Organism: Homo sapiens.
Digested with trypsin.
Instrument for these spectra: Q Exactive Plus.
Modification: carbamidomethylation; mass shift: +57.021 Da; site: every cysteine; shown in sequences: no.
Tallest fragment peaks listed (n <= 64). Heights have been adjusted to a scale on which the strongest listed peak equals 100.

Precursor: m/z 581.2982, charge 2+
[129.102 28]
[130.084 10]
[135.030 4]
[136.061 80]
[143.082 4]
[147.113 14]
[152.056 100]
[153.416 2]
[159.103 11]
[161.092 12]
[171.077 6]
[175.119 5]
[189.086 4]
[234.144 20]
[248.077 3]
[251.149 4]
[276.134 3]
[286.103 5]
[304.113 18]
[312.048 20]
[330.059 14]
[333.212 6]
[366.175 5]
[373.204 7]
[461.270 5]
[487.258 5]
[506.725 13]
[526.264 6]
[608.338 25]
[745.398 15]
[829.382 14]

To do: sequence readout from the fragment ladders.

The neutral mass of the precursor (m/z 581.2982, 2+) is 1160.582 Da.

y ladder, read from the C-terminal end, beginning with water plus a proton (19.018):
y1 147.113: +128.095 = K
y2 234.144: +87.031 = S
y3 333.212: +99.068 = V
y4 461.270: +128.058 = Q
y5 608.338: +147.068 = F
y6 745.398: +137.060 = H
From: last y ion; to: whole peptide (MH+); difference: 416.19 = a gap (residues unknown)

The b series is read from the N-terminus and starts from a proton (1.007):
b2 189.086: +188.079 = a gap (could be G + M, or S + T, in either order)
b3 304.113: +115.027 = D
b 829.382: +525.269 = a gap (residues unknown)
MH+ less water exceeds the last b ion by 314.20, corresponding to a gap (residues unknown)

Given the precursor mass, the b ion at 304.113 and the y ion at 745.398 break bonds that are 113.09 apart: L/I

Sequence with mass gaps: <gap 188.079>DLHFQVSK. Each L may be isoleucine.

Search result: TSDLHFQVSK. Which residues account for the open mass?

The gap of 188.079 is TS, calculated 188.080.
Whole peptide: calculated 1160.583 Da, measured 1160.582.

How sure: 99%
Matched peaks: 129.10 is y1-18; 130.08 is y1-17; 147.11 is y1; 161.09 is a2; 171.08 is b2-18; 189.09 is b2; 234.14 is y2; 286.10 is b3-18; 304.11 is b3; 333.21 is y3; 366.18 is internal DLH; 373.20 is y6(2+); 461.27 is y4; 487.26 is y8(2+); 608.34 is y5; 745.40 is y6; 829.38 is b7